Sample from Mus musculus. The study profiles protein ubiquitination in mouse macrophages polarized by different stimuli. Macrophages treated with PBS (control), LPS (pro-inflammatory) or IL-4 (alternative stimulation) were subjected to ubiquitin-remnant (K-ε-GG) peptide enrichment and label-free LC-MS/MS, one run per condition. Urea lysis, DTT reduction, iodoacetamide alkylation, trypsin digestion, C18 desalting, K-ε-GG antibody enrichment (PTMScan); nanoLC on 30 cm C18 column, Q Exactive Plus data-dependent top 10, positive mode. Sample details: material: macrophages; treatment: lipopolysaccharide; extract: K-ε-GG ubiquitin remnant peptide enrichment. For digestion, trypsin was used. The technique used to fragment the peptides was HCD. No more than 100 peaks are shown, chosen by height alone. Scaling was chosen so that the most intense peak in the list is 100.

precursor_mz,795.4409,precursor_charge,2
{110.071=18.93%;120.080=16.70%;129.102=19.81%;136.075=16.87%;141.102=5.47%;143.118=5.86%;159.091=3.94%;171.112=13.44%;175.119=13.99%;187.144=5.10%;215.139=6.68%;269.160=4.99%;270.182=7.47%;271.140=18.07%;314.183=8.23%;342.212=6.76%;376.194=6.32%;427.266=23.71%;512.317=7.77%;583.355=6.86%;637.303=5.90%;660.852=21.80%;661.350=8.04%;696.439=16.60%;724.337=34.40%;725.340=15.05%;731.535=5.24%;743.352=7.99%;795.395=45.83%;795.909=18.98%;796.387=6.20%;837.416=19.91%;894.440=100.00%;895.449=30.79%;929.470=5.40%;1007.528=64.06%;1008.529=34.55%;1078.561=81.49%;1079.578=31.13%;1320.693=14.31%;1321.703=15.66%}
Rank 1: GLVK[GG]ALGLSNFNSR
Confidence in the match: secure, 99%
PTMs: a diglycine remnant of ubiquitin on K4
Formula: C69H116N22O21
Calculated mass: 1588.8685 Da
Cleavages seen: 10 of 13
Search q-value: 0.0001
Source protein: Aldo-keto reductase family 1 member A1 (Akr1a1, Q9JII6)
Residues: 154-167
Assignments: {"175.119": "y1", "376.194": "y3", "637.303": "y5", "724.337": "y6", "837.416": "y7", "894.440": "y8", "1007.528": "y9", "1078.561": "y10", "1320.693": "y11", "660.852": "y11^2", "171.112": "b2", "270.182": "b3", "512.317": "b4", "583.355": "b5", "696.439": "b6", "143.118": "a2", "314.183": "int(K[GG]A)", "342.212": "int(VK[GG])", "427.266": "int(K[GG]AL)", "120.080": "immonium F", "661.350": "y11^2 M+1", "725.340": "y6 M+1", "895.449": "y8 M+1", "1008.529": "y9 M+1", "1321.703": "y11 M+1"}